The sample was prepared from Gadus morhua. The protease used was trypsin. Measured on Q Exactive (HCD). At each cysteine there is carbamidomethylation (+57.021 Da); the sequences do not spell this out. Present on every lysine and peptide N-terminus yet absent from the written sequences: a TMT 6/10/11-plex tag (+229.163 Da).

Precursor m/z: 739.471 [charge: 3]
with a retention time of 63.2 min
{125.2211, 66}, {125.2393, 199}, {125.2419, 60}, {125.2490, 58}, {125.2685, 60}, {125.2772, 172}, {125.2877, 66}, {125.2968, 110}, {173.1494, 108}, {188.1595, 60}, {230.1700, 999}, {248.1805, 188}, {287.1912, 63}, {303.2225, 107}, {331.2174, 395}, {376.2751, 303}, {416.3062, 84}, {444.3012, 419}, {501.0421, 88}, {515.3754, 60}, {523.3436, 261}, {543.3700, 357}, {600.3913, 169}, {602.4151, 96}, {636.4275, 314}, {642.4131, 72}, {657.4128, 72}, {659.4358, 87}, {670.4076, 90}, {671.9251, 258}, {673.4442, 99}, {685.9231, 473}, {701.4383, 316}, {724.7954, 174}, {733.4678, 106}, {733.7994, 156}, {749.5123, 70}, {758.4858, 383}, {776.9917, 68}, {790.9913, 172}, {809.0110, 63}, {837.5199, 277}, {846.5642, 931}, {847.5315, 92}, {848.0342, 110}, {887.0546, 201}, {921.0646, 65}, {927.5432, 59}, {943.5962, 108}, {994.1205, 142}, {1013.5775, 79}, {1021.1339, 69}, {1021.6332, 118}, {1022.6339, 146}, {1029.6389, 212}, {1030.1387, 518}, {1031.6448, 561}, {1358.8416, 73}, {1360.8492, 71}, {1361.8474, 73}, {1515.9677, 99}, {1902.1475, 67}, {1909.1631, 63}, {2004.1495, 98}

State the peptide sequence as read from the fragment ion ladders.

The neutral mass of the precursor (m/z 739.471, 3+) is 2215.391 Da.

y ladder, read from the C-terminal end, beginning with water plus a proton (19.018):
y1 376.2751: +357.2573 = K(+229.16)
y2 523.3436: +147.0685 = F
y3 636.4275: +113.0839 = L/I
y4 749.5123: +113.0848 = L/I
y5 846.5642: +97.0519 = P
y? 1515.9677: +669.4035 = residues left unassigned
From the end of the y ladder to the whole peptide (MH+): 700.43 = residues left unassigned

For the b series, read from the N-terminus and start from a proton (1.007):
b1 331.2174: +330.2101 = T with the terminal +229.16
b2 444.3012: +113.0838 = L/I
b3 543.3700: +99.0688 = V
b4 600.3913: +57.0213 = G
b5 701.4383: +101.0470 = T
b? 1013.5775: +312.1392 = residues left unassigned

Between the cleavages of b 1013.5775 and y 846.5642, by the precursor mass: 357.26 = K(+229.16)

That gives TLVGT[gap 312.1392]KPLLFK; these steps do not settle the rest. L = Leu or Ile.

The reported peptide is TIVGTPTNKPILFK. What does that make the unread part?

- PTN: calculated 312.143, observed 312.1392
Peptide mass: 2215.391 Da (calculated).

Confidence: 99%
Peaks accounted for: 230.1700 is cleaved tag, 303.2225 is a1, 331.2174 is b1, 376.2751 is y1, 416.3062 is a2, 444.3012 is b2, 515.3754 is a3, 523.3436 is y2, 543.3700 is b3, 600.3913 is b4, 602.4151 is y6++, 636.4275 is y3, 659.4358 is y7++, 670.4076 is int(PTNK), 673.4442 is a5, 685.9231 is b9++, 701.4383 is b5, 733.4678 is parent-H2O+++, 733.7994 is parent-NH3+++, 749.5123 is y4, 758.4858 is y9++, 790.9913 is b11++, 809.0110 is y10++, 837.5199 is y11++, 846.5642 is y5, 847.5315 is b12++, 848.0342 is b12++ M+1, 887.0546 is y12++, 921.0646 is b13++, 943.5962 is y13++, 1013.5775 is b8, 1515.9677 is y9